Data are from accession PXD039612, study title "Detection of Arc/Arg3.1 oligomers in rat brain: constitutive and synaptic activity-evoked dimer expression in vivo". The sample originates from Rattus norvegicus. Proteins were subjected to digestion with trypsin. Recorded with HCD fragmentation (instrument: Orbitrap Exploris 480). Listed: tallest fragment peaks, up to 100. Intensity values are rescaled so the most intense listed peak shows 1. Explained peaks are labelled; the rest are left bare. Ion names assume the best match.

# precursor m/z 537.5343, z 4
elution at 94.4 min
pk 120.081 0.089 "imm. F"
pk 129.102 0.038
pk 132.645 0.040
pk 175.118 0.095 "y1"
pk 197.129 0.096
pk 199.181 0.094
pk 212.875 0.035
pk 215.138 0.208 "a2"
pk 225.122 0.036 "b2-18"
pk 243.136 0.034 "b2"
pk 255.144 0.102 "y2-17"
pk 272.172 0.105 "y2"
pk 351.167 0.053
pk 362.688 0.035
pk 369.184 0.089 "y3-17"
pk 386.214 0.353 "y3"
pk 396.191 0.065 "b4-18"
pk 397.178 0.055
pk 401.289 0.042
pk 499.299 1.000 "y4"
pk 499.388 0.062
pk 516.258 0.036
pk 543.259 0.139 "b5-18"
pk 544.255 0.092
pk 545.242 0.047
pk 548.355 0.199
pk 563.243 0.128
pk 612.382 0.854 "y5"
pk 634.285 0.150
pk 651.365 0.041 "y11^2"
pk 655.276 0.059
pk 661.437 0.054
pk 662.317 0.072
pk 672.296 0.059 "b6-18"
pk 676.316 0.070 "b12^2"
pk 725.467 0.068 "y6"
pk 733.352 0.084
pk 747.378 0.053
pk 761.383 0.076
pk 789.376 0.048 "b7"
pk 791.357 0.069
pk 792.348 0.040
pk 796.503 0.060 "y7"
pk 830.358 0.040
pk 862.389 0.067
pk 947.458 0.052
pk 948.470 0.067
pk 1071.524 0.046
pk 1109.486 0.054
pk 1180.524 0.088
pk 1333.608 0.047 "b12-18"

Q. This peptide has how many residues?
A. Number of residues: 19.

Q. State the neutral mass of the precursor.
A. First m/z − 1.00728, then × 4: 2146.108 Da.

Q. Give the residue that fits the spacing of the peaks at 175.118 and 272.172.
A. Measured gap 97.054 versus residue mass 97.053: a match to proline (P).

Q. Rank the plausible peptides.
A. EIGNFEVGKDFDALLINPR
Confidence in the match: confident
Looks chimeric with: KVGYTPDWIFLLR, charge 3, m/z 536.64; its peaks: y3 401.29, y4 548.36, y5 661.44, b7 761.38, b8 947.46